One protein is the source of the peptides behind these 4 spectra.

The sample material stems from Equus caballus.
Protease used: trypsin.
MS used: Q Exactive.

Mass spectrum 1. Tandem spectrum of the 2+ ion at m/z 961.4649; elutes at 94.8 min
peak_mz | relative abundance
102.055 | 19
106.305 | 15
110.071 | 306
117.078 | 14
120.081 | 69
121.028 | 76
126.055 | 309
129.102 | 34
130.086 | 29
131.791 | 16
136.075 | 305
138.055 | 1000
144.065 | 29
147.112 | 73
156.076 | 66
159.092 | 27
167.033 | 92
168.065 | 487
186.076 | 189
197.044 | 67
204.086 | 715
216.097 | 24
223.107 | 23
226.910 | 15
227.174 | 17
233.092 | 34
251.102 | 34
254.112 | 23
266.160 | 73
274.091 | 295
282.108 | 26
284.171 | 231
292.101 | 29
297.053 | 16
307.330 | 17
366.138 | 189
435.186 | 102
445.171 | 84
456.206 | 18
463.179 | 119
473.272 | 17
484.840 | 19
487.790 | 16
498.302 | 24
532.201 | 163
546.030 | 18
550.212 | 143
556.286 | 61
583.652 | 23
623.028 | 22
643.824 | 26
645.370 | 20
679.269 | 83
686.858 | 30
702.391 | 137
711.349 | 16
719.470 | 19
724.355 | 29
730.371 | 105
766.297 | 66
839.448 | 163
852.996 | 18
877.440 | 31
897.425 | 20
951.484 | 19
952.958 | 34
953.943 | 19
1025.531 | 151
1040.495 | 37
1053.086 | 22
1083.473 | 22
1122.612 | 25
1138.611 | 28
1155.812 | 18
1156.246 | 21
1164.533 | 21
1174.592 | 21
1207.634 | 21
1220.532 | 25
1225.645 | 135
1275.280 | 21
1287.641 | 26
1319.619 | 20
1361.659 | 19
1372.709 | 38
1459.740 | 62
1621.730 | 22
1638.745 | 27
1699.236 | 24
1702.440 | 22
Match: [-17.0265]-QTSYSFSLWHGFTIHK - secure, 99%
Peak identities:
y1: 147.112
y2: 284.171
y4: 498.302
y5: 645.370
y6: 702.391
y7: 839.448
y8: 1025.531
y9: 1138.611
y10: 1225.645
y11: 1372.709
y11²⁺: 686.858
y12: 1459.740
y12²⁺: 730.371
b4: 463.179
b5: 550.212
b9: 1083.473
b10: 1220.532
b14: 1638.745
y1-H2O: 129.102
y1-NH3: 130.086
y2-H2O: 266.160
y10-H2O: 1207.634
y15-NH3²⁺: 897.425
b3-H2O: 282.108
b4-H2O: 445.171
b5-H2O: 532.201
b6-H2O: 679.269
b7-H2O: 766.297
b14-NH3: 1621.730
a4: 435.186
imm. H: 110.071
imm. F: 120.081
imm. Y: 136.075
imm. W: 159.092

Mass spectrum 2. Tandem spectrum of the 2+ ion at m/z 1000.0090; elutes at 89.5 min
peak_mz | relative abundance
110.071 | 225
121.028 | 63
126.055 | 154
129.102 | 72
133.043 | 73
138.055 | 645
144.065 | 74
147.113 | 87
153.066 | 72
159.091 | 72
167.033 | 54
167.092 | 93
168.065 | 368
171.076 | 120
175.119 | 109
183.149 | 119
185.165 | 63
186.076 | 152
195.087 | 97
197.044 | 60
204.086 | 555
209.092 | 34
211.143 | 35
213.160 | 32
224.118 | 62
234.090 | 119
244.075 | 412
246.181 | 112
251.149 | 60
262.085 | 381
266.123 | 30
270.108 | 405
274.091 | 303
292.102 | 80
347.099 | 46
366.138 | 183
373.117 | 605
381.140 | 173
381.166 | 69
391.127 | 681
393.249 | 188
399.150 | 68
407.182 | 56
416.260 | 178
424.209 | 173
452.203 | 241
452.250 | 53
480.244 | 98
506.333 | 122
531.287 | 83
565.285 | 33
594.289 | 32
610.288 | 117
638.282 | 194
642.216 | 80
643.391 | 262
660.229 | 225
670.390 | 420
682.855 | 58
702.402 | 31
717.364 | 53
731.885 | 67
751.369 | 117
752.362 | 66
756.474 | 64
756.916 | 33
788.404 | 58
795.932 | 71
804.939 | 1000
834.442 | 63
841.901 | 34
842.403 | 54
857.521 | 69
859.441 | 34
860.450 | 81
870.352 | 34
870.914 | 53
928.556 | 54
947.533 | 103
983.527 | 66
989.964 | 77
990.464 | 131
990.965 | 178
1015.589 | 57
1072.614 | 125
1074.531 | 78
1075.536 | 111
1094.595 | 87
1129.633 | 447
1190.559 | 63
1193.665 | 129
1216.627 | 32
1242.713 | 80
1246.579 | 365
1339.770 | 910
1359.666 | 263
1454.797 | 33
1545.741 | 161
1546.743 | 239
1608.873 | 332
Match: C[+57.0215]TEPGDPLGGSATIHLFVK - probable, 90%
Peak identities:
y1: 147.113
y2: 246.181
y3: 393.249
y4: 506.333
y5: 643.391
y6: 756.474
y7: 857.521
y8: 928.556
y9: 1015.589
y10: 1072.614
y11: 1129.633
y12: 1242.713
y13: 1339.770
y13²⁺: 670.390
y14: 1454.797
y16: 1608.873
y16²⁺: 804.939
b2: 262.085
b3: 391.127
b6: 660.229
y1-H2O: 129.102
y16-H2O²⁺: 795.932
y17-H2O²⁺: 860.450
b2-H2O: 244.075
b3-H2O: 373.117
b6-H2O: 642.216
a1: 133.043
a2: 234.090
internal PL-CO: 183.149
internal PL: 211.143
internal IH: 251.149
internal PGD: 270.108
internal EPGD: 399.150
internal PGDPL: 480.244
imm. H: 110.071
Probable co-eluting peptide: WAGHWLGDNTAAWDQLR, charge 2, m/z 998.98; its peaks: y1 175.119, y3 416.260, b4 452.203, y4 531.287, b5 638.282, y5 717.364, b6 751.369, y6 788.404, y7 859.441, y9 1074.531, y11 1246.579, y12 1359.666, y13 1545.741

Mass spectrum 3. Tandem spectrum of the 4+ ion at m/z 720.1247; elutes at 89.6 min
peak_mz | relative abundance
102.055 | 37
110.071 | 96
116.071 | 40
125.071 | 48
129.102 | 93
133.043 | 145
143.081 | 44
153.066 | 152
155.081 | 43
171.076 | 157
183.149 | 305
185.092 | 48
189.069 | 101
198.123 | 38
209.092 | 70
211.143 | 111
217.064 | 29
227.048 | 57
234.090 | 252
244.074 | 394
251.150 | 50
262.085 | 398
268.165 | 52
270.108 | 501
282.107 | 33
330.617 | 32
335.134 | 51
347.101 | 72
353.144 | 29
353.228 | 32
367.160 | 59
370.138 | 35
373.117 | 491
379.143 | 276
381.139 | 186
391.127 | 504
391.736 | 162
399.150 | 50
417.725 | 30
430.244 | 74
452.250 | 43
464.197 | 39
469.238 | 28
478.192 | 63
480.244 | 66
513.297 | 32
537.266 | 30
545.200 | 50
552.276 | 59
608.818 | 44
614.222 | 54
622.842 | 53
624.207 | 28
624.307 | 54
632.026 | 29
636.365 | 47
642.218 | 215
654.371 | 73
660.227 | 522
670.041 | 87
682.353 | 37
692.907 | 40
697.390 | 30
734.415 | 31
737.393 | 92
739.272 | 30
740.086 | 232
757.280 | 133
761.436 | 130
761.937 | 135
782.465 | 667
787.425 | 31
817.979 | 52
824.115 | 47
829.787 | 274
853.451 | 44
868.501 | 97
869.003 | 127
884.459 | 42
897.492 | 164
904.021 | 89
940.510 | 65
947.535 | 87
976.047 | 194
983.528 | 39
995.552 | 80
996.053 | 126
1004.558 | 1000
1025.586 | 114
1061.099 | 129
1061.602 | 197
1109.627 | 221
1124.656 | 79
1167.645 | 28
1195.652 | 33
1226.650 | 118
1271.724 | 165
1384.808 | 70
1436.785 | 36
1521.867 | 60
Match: C[+57.0215]TEPGDPLGGSATIHLFVKDPVRPWK - secure, 99%
Peak identities:
y3: 430.244
y6: 782.465
y6²⁺: 391.736
y7: 897.492
y8: 1025.586
y8²⁺: 513.297
y9: 1124.656
y10: 1271.724
y10²⁺: 636.365
y11: 1384.808
y11²⁺: 692.907
y12: 1521.867
y12²⁺: 761.436
y13²⁺: 817.979
y14²⁺: 868.501
y15²⁺: 904.021
y16²⁺: 947.535
y16³⁺: 632.026
y17²⁺: 976.047
y18²⁺: 1004.558
y18³⁺: 670.041
y19²⁺: 1061.099
y20²⁺: 1109.627
y20³⁺: 740.086
y22²⁺: 1195.652
y23³⁺: 829.787
b2: 262.085
b3: 391.127
b5: 545.200
b6: 660.227
b7: 757.280
y1-H2O: 129.102
y18-H2O²⁺: 995.552
y18-NH3²⁺: 996.053
b2-H2O: 244.074
b3-H2O: 373.117
b6-H2O: 642.218
b7-H2O: 739.272
a1: 133.043
a2: 234.090
internal PG: 155.081
internal PL-CO: 183.149
internal PL: 211.143
internal IH: 251.150
internal PLG: 268.165
internal PGD: 270.108
internal PVR: 353.228
internal PGDP: 367.160
internal EPGD: 399.150
internal PGDPL: 480.244
internal PGDPLG: 537.266
imm. E: 102.055
imm. H: 110.071
y12²⁺ 13C: 761.937
y14²⁺ 13C: 869.003
y19²⁺ 13C: 1061.602

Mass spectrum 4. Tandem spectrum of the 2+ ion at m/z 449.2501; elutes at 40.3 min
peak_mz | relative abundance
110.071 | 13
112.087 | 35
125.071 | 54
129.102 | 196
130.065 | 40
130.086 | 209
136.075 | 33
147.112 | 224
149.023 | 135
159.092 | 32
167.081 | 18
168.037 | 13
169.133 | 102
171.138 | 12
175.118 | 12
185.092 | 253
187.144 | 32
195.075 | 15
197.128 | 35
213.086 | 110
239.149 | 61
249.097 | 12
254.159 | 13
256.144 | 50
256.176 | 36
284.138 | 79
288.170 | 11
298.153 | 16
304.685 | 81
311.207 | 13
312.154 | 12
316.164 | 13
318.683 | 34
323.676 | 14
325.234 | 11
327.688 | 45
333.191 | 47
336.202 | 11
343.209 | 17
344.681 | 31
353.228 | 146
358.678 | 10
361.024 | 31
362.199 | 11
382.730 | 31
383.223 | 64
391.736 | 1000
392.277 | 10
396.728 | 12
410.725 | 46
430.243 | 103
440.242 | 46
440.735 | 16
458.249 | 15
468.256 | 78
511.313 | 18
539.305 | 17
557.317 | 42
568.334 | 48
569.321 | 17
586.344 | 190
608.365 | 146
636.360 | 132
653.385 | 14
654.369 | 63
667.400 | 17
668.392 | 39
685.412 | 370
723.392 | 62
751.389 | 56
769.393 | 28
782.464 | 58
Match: DPVRPWK - secure, 99%
Peak identities:
y1: 147.112
y2: 333.191
y3: 430.243
y4: 586.344
y5: 685.412
y5²⁺: 343.209
y6: 782.464
y6²⁺: 391.736
b2: 213.086
b3: 312.154
b4: 468.256
b6: 751.389
y1-H2O: 129.102
y1-NH3: 130.086
y2-NH3: 316.164
y4-H2O: 568.334
y4-NH3: 569.321
y5-NH3: 668.392
y6-NH3²⁺: 383.223
b2-H2O: 195.075
a2: 185.092
a6: 723.392
precursor-H2O²⁺: 440.242
precursor-NH3²⁺: 440.735
internal PV-CO: 169.133
internal PV: 197.128
internal RP: 254.159
internal PW-CO: 256.144
internal VR: 256.176
internal PW: 284.138
internal PVR: 353.228
internal VRPW: 539.305
internal PVRPW: 636.360
imm. R-NH3: 112.087
imm. W: 159.092

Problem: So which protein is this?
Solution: Macrophage colony-stimulating factor 1 receptor (CSF1R, A0A9L0S2G1).

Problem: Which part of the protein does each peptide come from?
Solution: CTEPGDPLGGSATIHLFVK (84-102), CTEPGDPLGGSATIHLFVKDPVRPWK (84-109), DPVRPWK (103-109), QTSYSFSLWHGFTIHK (151-166).

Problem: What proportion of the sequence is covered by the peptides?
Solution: Covered: 42 of 968 residues = 4%.